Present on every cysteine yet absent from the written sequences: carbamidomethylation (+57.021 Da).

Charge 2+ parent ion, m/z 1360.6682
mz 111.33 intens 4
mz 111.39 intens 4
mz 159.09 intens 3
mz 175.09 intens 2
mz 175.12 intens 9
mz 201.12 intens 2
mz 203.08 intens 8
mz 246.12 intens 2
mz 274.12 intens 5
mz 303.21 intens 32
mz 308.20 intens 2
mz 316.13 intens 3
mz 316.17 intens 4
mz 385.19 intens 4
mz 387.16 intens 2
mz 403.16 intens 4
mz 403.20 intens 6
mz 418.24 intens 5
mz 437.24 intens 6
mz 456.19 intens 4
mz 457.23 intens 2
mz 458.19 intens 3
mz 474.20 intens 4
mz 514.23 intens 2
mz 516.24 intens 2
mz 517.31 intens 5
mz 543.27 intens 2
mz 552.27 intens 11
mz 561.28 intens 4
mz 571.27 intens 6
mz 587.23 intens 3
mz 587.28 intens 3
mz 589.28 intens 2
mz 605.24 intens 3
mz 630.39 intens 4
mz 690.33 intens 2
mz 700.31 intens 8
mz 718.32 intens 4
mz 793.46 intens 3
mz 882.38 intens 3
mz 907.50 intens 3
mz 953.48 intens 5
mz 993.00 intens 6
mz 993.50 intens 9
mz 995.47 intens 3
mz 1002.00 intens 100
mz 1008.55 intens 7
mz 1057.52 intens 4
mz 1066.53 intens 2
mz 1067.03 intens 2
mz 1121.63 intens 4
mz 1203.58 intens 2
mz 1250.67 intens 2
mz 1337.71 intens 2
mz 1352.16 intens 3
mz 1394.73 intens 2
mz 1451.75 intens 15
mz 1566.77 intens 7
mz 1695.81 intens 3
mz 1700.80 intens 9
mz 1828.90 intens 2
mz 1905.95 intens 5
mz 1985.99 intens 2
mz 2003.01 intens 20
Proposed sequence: AMLSWEPPLEDGGSEITNYIVDKR, confident
Modified residues: none
Formula: C120H186N30O40S
Share of listed intensity explained: 87%
Bonds covered: 21 of 23
Source protein: Titin (TTN, Q8WZ42)
Organism: Homo sapiens
Observed mass: 2719.322 Da
Order not shown by the fragments: A1-M2, P8-L9
Explained peaks: 159.09 = imm. W; 175.09 = a2; 175.12 = y1; 201.12 = internal-LS; 203.08 = b2; 246.12 = internal-SW-CO; 274.12 = internal-SW; 303.21 = y2; 308.20 = internal-PPL; 316.13 = internal-WE; 316.17 = b3; 385.19 = b4-H2O; 403.16 = internal-SWE; 403.20 = b4; 418.24 = y3; 437.24 = internal-EPPL; 516.24 = internal-LSWE; 517.31 = y4; 552.27 = internal-PPLED; 561.28 = a5; 571.27 = b5-H2O; 589.28 = b5; 630.39 = y5; 690.33 = a6; 700.31 = b6-H2O; 718.32 = b6; 793.46 = y6; 907.50 = y7; 953.48 = y17++; 993.00 = y18-H2O++; 993.50 = y18-NH3++; 1002.00 = y18++; 1008.55 = y8; 1057.52 = y19-H2O++; 1066.53 = y19++; 1067.03 = y19++ M+1; 1121.63 = y9; 1250.67 = y10; 1337.71 = y11; 1352.16 = p-NH3++; 1394.73 = y12; 1451.75 = y13; 1566.77 = y14; 1695.81 = y15; 1905.95 = y17; 1985.99 = y18-NH3; 2003.01 = y18

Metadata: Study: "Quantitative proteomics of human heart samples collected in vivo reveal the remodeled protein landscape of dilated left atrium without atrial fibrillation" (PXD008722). Taxonomy: Homo sapiens. Conditions of this sample: material: right atrium biopsy; clinical group: mitral valve regurgitation; fraction: 9. Proteolysis was carried out with trypsin. Instrument: Q Exactive, HCD.